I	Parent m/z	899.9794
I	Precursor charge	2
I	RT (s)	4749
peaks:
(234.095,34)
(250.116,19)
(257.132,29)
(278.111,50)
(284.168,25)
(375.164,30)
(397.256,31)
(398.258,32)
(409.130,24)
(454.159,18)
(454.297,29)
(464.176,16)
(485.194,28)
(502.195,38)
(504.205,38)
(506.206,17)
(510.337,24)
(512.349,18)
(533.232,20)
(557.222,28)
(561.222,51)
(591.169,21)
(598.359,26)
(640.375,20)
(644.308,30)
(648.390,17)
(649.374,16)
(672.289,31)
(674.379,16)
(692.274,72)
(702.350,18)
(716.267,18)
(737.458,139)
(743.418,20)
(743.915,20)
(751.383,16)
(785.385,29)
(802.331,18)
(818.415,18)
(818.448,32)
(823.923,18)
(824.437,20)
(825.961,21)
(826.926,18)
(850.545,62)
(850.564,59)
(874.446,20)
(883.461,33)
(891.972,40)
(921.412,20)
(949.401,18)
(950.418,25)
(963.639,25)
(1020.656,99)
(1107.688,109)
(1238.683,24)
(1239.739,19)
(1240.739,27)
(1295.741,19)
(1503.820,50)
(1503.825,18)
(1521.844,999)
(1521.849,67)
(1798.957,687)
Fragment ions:
284.168: y2
397.256: y3
510.337: y4
737.458: y6
850.545: y7
963.639: y8
1020.656: y9
1107.688: y10
1295.741: y12
648.390: y12²⁺
1521.844: y14
818.448: y15²⁺
278.111: b2
375.164: b3
504.205: b4
561.222: b5
692.274: b6
949.401: b9
826.926: b15²⁺
1503.825: y14-H2O
818.415: b15-NH3²⁺
250.116: a2
533.232: a5
921.412: a9
454.297: internal-IINI
502.195: internal-PEGMS
What it could be:
* YNPEGMSGIINIILHK (prob. 0.99)
Molecular formula: C81H131N21O23S
Error: -0.3 ppm
Explained intensity: 55%
Bonds covered: 14 of 15
Neutral mass: 1797.944 Da

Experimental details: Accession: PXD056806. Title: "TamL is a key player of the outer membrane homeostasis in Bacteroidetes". The sample under study is from Flavobacterium johnsoniae. Conditions of this sample: medium: CYE medium. The protease here was trypsin. Run on timsTOF Pro.